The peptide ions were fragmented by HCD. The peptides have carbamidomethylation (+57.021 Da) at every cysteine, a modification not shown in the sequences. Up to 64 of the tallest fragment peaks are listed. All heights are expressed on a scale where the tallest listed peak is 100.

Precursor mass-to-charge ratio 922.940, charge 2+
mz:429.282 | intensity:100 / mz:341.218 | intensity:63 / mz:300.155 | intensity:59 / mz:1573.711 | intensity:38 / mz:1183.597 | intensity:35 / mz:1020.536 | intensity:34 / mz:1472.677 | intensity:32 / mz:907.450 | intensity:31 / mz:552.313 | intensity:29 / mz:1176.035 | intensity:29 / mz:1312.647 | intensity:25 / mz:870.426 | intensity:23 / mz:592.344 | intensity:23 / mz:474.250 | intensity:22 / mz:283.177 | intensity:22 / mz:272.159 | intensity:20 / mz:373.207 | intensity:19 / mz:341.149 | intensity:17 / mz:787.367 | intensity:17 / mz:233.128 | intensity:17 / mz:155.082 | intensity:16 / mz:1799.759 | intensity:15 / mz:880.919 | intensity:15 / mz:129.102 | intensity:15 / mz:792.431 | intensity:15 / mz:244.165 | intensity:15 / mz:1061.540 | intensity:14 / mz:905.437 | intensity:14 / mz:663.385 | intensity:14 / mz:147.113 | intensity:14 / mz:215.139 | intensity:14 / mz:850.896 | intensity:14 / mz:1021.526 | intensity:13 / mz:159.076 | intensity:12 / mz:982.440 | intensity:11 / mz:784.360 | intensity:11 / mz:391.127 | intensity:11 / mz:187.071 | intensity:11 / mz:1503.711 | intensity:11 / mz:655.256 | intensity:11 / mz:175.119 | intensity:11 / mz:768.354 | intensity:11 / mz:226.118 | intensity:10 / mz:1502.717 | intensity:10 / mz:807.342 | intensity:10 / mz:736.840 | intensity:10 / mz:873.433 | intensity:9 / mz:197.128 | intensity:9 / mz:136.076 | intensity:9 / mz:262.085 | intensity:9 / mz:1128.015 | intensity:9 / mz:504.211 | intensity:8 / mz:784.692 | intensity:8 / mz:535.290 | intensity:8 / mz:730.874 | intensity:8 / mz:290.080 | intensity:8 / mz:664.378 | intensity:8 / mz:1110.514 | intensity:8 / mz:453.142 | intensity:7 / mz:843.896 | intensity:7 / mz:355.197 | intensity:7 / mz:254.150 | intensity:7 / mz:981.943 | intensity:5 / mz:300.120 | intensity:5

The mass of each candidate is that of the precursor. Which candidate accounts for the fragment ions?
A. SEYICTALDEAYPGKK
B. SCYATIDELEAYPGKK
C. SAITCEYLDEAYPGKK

SAITCEYLDEAYPGKK, labeled C. For the b and y ions, the match counts are 7 for A, 5 for B and 17 for C.

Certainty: 99%
Fragment ions:
- 147.113: y1
- 429.282: y4
- 592.344: y5
- 663.385: y6
- 792.431: y7
- 907.450: y8
- 1020.536: y9
- 1183.597: y10
- 1312.647: y11
- 1472.677: y12
- 736.840: y12^2
- 1573.711: y13
- 787.367: y13^2
- 843.896: y14^2
- 159.076: b2
- 272.159: b3
- 373.207: b4
- 129.102: y1-H2O
- 870.426: y15-H2O^2
- 254.150: b3-H2O
- 355.197: b4-H2O
- 807.342: b7-H2O
- 244.165: a3
- 155.082: int PG
- 197.128: int IT-H2O
- 215.139: int IT
- 262.085: int TC
- 283.177: int PGK
- 290.080: int CE
- 391.127: int TCE
- 453.142: int CEY
- 504.211: int ITCE
- 136.076: immonium Y